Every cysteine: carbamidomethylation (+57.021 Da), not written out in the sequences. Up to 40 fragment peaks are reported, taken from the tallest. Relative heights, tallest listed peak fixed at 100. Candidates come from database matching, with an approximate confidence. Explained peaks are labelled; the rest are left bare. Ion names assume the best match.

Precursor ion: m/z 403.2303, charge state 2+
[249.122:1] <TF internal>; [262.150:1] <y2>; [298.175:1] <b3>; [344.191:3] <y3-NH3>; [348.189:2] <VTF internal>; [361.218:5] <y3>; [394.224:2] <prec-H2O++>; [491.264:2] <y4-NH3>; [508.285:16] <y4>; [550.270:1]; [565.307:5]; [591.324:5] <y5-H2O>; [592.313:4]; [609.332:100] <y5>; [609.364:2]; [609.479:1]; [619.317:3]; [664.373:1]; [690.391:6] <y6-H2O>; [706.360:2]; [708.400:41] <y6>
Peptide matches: {"PVTFVSR": 0.99}
Theoretical neutral mass: 804.4494 Da
Error: -4.1 ppm
Explained intensity: 90%
Backbone bonds with an ion: 5 of 6

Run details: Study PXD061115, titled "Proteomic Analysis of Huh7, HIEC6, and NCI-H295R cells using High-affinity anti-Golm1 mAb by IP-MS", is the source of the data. The sample was obtained from Homo sapiens. The sample: strain: HIEC-6; treatment: control IgG pull-down; extract: immunoprecipitation. Digestion: trypsin. Measurements were performed with Bruker Daltonics timsTOF series as the instrument.